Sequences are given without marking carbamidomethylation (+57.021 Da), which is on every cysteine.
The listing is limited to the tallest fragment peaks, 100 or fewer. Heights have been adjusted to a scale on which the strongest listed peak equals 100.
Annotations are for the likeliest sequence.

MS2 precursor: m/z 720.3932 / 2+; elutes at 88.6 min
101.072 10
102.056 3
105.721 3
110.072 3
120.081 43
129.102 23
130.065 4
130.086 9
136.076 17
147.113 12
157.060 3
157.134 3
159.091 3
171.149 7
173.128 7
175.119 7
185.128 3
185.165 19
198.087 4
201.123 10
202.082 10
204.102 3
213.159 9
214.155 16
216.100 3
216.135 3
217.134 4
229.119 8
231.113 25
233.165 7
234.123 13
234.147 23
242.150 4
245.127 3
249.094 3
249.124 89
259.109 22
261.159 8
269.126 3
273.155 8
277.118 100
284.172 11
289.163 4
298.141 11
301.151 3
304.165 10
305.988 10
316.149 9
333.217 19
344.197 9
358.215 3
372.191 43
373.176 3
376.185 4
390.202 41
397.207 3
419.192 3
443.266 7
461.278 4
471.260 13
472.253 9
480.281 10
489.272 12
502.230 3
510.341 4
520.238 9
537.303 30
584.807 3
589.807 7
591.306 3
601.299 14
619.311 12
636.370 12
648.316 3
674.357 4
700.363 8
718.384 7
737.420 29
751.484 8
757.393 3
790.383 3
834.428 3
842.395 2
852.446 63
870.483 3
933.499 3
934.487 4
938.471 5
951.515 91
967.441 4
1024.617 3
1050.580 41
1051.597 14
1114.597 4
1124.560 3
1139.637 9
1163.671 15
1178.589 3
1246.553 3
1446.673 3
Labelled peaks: 147.113 -> y1, 234.147 -> y2, 333.217 -> y3, 480.281 -> y4, 537.303 -> y5, 636.370 -> y6, 737.420 -> y7, 852.446 -> y8, 951.515 -> y9, 1050.580 -> y10, 1163.671 -> y11, 277.118 -> b2, 390.202 -> b3, 489.272 -> b4, 129.102 -> y1-H2O, 130.086 -> y1-NH3, 216.135 -> y2-H2O, 834.428 -> y8-H2O, 933.499 -> y9-H2O, 934.487 -> y9-NH3, 259.109 -> b2-H2O, 372.191 -> b3-H2O, 471.260 -> b4-H2O, 102.056 -> a1, 249.124 -> a2, 461.278 -> a4, 173.128 -> internal-TV-CO, 185.165 -> internal-LV-CO, 201.123 -> internal-TV, 213.159 -> internal-LV, 233.165 -> internal-FL-CO, 261.159 -> internal-FL, 298.141 -> internal-VDT-H2O, 304.165 -> internal-VGF, 316.149 -> internal-VDT, 120.081 -> immonium F
Match: EFLVVDTVGFVSK
Assignment confidence: almost certain, 99%
Mods: none
Matched intensity: 69%
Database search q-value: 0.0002
From protein: GTPase HflX (hflX, Q189Y8)
Protein positions: 258-270
Species: Clostridioides difficile
Precursor neutral mass: 1438.772 Da

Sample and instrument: The origin of the sample is Clostridioides difficile 630. Recorded for this sample: strain: 630; material: spores; extract: total spore proteins, urea 8 M. Digestion was done with trypsin. Data were collected with HCD fragmentation on Q Exactive HF.